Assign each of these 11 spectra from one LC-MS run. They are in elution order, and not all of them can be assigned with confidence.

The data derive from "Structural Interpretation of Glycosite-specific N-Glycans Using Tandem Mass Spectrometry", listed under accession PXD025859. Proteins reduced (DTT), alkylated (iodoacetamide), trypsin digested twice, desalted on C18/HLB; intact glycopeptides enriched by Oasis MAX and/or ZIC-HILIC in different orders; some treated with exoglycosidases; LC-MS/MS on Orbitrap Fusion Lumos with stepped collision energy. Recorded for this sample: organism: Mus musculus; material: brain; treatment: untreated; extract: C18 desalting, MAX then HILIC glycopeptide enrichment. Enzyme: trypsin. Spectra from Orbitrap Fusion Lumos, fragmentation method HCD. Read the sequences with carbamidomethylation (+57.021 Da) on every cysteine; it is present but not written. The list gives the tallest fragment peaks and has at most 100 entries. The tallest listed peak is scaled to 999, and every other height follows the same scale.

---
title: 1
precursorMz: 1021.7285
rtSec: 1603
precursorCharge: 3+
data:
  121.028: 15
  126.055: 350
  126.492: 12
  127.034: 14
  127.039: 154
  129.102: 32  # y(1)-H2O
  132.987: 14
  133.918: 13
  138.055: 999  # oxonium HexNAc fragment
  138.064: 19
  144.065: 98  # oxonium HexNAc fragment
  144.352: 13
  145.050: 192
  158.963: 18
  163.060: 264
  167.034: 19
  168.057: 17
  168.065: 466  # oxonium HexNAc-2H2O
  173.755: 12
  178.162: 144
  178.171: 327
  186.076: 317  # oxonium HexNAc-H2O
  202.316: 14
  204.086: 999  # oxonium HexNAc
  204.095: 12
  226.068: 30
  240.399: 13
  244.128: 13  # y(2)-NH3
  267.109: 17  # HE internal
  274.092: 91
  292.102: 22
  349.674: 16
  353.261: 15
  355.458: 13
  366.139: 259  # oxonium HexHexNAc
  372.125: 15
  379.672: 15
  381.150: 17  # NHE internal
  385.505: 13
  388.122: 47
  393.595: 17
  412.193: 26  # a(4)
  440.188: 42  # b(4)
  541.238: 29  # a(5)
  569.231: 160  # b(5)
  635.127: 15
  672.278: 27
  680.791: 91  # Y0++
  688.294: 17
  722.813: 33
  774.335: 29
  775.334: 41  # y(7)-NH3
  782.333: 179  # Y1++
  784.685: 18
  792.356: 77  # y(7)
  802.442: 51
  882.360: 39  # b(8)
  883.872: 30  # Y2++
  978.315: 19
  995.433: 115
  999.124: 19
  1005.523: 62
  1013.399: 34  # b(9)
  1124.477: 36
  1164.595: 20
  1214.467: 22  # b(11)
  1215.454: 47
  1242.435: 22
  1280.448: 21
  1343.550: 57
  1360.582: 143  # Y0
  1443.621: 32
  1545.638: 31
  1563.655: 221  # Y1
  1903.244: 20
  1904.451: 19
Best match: STNHEPSEMSNK with an N-glycan of about 1703 Da, composition not settled (90%)

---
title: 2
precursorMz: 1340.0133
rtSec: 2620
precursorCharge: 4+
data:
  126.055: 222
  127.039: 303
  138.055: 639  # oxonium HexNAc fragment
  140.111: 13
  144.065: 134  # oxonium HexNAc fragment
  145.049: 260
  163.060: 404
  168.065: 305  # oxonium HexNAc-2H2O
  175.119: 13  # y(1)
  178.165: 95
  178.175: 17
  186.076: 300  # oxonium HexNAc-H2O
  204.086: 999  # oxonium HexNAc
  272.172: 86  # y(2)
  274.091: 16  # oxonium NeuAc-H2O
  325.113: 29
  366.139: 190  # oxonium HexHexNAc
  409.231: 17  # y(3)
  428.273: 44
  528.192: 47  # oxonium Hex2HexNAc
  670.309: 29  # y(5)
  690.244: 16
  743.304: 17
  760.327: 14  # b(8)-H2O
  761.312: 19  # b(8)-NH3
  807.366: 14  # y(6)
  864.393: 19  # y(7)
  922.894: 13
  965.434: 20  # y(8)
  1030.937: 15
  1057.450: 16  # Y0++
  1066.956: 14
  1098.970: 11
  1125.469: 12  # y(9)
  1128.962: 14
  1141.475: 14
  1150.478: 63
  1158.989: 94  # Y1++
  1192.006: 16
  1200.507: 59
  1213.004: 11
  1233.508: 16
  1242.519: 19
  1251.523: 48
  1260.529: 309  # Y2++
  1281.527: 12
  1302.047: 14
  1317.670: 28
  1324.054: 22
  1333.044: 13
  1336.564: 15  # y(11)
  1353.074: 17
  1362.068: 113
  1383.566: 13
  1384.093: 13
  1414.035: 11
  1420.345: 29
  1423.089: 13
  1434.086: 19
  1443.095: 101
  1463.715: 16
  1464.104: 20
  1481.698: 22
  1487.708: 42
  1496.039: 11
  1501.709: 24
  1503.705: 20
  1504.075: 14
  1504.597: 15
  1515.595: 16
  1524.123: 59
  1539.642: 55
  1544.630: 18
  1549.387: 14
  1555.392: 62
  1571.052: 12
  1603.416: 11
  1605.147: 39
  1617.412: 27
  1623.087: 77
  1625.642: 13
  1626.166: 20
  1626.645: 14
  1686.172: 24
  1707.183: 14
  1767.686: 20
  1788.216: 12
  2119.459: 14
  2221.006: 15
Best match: ANASEGTFPNCTGHCTHPR, glycosylated (about 3243 Da of glycan, composition uncertain) (90%)

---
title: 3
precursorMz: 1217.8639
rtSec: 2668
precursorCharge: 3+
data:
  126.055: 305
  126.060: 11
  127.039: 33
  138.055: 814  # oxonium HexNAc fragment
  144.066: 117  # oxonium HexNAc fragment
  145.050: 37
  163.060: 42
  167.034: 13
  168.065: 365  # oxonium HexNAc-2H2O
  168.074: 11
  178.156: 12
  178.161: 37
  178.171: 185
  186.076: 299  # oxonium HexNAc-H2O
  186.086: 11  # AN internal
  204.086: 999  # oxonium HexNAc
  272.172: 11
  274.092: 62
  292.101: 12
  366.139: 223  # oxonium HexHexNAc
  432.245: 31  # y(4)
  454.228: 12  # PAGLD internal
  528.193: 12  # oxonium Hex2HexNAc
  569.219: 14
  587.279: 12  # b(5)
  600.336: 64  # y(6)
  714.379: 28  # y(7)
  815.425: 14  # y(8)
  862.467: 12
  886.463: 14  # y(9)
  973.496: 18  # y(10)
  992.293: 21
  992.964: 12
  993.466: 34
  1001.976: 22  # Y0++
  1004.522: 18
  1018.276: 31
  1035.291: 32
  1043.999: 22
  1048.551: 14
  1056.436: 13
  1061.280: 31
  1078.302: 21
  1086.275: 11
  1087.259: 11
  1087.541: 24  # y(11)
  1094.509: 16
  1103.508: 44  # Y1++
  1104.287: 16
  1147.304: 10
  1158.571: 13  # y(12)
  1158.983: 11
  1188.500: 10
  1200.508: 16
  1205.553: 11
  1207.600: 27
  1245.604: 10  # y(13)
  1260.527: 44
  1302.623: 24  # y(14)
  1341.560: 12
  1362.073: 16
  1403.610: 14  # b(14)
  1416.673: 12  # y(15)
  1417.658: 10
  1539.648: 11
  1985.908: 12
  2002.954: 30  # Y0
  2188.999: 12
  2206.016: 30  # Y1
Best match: ENSKQNGSANSATNPAGLDK with an N-glycan of about 1648 Da, composition not settled, taking the precursor as the M+1 isotope peak (90%)

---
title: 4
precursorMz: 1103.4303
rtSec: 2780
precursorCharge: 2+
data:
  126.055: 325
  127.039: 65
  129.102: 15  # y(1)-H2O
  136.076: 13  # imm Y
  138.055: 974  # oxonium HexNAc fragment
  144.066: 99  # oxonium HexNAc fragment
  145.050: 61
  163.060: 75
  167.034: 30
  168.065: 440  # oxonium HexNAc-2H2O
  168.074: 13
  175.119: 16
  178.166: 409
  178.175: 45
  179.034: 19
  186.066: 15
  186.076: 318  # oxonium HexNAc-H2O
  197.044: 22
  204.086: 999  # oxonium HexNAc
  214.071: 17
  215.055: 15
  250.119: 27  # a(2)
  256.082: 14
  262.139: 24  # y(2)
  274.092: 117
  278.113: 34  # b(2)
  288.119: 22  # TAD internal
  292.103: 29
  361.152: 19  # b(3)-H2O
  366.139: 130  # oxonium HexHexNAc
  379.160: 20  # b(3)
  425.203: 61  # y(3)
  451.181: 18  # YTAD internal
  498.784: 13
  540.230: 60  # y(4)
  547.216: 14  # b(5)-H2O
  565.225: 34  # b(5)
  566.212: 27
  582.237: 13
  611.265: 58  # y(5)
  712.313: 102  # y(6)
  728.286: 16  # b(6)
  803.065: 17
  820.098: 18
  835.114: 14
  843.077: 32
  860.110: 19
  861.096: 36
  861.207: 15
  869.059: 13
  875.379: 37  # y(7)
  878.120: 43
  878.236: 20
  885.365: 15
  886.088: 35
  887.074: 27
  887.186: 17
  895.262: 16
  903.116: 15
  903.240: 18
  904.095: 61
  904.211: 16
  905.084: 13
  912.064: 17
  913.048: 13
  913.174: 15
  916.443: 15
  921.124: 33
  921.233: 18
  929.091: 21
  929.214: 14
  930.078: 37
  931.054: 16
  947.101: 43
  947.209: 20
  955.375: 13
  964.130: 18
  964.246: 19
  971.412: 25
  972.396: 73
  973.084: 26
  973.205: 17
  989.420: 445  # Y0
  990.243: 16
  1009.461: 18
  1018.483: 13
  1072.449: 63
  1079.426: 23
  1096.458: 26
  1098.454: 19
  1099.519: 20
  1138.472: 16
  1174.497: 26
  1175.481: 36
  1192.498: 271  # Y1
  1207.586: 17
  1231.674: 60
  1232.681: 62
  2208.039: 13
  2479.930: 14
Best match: NYTADYDK carrying about 1216 Da of N-glycan of unsettled composition (90%)

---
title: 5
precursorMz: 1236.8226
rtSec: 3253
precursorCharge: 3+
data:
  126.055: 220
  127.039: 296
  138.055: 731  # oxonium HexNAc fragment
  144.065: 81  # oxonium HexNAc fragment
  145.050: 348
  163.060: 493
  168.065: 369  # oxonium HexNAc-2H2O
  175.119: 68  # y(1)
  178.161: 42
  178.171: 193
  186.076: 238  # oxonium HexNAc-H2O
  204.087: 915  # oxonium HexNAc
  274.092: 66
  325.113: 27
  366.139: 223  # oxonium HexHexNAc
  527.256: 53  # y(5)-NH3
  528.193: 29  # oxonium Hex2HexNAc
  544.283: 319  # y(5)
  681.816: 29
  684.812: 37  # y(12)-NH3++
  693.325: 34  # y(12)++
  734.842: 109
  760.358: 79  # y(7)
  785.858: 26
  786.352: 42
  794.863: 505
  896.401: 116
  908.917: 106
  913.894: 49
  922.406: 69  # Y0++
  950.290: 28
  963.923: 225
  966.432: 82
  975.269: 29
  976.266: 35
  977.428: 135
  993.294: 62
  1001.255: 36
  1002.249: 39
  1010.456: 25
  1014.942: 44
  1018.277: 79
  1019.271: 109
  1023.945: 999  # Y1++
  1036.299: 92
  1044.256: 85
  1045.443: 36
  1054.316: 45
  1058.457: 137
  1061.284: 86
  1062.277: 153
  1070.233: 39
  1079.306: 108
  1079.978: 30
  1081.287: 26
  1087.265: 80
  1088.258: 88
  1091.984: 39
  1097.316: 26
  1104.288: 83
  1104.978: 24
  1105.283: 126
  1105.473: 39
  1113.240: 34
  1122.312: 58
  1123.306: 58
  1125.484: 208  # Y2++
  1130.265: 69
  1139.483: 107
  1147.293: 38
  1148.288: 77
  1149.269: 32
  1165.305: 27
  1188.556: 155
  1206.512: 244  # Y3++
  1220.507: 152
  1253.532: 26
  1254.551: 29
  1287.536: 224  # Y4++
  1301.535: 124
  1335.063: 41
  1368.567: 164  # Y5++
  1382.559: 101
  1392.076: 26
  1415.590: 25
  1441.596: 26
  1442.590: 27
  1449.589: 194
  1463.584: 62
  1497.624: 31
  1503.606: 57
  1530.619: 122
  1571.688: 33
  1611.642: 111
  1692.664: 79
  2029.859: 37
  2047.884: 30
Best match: DDLDPERN[+1864.6342]ESEPGSQR (90%)
Mods: an N-glycan of composition HexNAc2Hex9 on N8; Protein match: Voltage-dependent calcium channel subunit alpha-2/delta-1 (Cacna2d1, O08532)

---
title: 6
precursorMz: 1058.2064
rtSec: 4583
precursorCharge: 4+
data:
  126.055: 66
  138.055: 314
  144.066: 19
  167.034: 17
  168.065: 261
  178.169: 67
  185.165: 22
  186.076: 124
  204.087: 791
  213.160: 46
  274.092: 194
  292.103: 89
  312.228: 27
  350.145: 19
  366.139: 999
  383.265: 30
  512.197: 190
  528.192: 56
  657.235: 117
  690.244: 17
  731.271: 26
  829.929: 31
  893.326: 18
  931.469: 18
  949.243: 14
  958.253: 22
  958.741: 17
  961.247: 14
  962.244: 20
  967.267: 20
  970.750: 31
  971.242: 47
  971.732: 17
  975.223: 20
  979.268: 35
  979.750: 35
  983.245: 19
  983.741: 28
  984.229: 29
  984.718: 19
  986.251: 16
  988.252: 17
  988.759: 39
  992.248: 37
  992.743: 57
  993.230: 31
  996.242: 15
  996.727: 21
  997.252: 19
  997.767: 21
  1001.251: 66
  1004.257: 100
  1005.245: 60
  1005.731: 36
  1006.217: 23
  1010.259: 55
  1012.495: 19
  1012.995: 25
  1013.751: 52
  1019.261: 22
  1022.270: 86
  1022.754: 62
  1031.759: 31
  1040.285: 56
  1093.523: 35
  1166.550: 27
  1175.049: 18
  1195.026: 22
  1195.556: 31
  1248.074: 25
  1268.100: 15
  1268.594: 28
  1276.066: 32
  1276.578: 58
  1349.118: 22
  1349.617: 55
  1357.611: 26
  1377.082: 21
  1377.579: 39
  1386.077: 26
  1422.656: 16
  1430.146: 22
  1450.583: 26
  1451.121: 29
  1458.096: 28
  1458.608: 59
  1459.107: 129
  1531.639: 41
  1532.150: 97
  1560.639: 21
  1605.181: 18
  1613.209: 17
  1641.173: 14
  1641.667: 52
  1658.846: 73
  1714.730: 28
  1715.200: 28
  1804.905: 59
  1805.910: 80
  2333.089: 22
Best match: none found

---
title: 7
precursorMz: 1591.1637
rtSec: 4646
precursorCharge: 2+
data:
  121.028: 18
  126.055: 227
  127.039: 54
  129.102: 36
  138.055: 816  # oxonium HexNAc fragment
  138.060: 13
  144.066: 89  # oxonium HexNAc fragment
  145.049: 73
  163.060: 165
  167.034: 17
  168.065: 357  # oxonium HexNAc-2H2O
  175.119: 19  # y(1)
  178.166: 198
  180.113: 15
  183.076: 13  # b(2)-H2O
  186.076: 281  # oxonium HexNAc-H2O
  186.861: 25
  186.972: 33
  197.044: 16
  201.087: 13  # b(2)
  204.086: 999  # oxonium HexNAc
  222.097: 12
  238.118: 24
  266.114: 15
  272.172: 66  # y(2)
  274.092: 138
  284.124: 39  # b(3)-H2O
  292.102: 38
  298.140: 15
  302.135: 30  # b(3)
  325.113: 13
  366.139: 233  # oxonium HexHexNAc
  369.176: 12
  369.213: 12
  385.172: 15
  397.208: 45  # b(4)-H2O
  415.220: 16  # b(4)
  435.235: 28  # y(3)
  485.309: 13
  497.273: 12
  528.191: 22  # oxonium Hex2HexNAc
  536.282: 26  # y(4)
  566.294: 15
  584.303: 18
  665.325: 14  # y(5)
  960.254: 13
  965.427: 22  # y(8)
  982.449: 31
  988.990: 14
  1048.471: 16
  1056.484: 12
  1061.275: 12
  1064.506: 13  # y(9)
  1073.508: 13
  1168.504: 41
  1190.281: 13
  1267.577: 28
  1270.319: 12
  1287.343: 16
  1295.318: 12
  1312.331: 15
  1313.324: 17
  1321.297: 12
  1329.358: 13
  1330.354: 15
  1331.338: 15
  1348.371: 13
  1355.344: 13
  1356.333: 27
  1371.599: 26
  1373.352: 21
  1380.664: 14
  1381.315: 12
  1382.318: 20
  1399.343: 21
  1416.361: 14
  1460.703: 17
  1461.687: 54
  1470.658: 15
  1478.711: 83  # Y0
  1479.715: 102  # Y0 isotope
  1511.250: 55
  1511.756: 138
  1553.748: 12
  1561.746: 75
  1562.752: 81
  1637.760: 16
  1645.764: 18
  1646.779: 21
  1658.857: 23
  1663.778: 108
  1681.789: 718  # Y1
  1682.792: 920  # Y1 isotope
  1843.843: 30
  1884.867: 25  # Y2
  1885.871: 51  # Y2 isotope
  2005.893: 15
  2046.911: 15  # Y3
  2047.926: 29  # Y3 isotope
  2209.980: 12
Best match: EATIVGENETYPR carrying about 1703 Da of N-glycan of unsettled composition (90%)

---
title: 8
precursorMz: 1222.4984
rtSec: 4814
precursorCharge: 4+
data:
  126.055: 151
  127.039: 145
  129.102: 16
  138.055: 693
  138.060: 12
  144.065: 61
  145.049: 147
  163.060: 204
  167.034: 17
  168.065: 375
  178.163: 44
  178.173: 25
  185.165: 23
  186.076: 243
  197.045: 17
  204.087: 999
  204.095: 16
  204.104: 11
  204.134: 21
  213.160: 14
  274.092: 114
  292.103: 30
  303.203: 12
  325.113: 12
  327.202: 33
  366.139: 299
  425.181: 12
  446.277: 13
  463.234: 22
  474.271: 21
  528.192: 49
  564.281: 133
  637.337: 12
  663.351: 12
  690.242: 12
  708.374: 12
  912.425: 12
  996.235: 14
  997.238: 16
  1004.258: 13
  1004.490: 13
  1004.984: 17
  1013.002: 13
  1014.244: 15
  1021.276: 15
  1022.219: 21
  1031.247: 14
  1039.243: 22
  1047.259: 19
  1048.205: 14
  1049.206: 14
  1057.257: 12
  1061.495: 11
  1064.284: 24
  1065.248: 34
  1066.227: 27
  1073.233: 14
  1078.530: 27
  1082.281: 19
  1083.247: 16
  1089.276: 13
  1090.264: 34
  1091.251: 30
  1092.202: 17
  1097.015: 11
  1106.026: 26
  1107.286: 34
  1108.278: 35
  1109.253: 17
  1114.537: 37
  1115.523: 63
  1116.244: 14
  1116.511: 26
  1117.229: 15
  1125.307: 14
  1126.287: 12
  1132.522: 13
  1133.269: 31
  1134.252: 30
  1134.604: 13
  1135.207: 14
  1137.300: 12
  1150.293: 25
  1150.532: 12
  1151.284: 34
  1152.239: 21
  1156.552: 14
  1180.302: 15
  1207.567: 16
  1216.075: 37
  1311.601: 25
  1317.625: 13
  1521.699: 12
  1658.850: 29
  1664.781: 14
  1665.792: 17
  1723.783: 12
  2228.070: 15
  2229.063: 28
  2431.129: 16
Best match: unknown

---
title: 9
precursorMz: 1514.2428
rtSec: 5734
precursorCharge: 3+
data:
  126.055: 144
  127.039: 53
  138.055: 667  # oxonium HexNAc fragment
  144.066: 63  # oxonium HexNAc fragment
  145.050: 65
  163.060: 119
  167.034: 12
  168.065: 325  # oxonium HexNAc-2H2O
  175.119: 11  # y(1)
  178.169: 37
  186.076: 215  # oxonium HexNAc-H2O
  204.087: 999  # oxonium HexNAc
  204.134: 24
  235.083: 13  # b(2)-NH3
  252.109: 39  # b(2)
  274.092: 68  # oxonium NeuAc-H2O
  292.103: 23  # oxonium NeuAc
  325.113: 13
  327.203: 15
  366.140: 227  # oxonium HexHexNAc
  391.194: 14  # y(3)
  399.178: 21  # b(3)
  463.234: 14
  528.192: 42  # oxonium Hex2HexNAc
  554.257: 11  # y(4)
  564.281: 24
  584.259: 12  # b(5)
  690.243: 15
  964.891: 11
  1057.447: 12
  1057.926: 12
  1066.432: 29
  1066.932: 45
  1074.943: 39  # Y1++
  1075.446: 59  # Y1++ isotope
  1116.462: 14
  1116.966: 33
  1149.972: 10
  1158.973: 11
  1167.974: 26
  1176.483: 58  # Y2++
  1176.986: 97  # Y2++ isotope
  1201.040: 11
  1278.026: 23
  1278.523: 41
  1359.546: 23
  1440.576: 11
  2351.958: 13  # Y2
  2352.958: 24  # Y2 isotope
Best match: NHFNANCSFWNYSER plus an N-glycan near 2595 Da; its composition is open (90%)

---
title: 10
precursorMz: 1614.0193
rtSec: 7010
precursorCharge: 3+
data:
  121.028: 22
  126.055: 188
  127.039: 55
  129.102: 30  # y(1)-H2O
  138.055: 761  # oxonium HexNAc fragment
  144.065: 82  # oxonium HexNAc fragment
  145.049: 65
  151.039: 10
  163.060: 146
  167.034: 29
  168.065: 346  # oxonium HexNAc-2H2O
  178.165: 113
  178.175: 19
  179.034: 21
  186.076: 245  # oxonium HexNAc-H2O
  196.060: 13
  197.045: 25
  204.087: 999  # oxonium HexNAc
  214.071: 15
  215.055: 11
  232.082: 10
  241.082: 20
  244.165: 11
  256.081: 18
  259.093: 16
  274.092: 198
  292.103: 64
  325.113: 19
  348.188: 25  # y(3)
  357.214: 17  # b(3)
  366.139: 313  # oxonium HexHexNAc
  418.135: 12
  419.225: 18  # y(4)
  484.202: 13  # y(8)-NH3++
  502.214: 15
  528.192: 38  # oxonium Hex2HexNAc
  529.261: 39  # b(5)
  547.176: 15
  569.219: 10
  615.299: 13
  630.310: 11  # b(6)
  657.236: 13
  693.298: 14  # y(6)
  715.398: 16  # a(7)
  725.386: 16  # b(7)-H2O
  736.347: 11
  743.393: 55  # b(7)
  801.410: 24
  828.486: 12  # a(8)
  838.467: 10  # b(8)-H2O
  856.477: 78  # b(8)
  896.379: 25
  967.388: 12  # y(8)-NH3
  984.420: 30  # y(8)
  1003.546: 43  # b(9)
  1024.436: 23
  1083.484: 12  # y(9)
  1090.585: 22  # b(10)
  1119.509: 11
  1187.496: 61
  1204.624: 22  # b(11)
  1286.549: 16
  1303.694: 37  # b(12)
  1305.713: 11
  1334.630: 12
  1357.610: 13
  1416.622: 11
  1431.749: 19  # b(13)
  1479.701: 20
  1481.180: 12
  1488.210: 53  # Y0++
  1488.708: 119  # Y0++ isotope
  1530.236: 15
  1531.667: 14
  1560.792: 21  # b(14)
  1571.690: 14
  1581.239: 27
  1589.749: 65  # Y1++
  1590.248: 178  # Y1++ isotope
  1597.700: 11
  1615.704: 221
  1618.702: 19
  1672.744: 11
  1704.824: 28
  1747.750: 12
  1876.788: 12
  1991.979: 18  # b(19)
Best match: KIDGDTIIFSNVQESSSAVYQCNASNK, glycosylated (about 1865 Da of glycan, composition uncertain) (90%)

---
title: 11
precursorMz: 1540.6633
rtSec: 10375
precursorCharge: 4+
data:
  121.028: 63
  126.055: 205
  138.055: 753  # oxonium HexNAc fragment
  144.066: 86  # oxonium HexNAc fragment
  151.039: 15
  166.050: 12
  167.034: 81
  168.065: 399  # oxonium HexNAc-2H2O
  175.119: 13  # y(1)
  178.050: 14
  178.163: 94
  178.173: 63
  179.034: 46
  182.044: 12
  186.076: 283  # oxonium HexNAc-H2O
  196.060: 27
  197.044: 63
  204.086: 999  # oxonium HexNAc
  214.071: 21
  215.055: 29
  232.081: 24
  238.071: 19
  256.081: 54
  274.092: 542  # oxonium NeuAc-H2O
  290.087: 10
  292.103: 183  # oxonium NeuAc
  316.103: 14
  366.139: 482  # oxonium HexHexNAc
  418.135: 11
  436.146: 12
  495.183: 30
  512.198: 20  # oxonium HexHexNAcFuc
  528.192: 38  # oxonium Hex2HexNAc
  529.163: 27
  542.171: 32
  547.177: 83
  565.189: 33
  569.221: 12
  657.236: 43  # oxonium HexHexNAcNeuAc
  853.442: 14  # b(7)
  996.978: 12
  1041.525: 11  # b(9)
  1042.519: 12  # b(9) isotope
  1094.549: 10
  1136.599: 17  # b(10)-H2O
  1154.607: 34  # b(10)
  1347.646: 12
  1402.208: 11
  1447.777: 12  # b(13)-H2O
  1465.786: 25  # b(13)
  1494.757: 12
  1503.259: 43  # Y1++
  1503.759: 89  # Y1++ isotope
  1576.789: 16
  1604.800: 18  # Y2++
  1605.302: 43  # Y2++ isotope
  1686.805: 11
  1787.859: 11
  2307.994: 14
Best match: VVLPCHFSTLPTLPPNYNTSEFLR plus an N-glycan near 3356 Da; its composition is open, taking the precursor as the M+1 isotope peak (90%)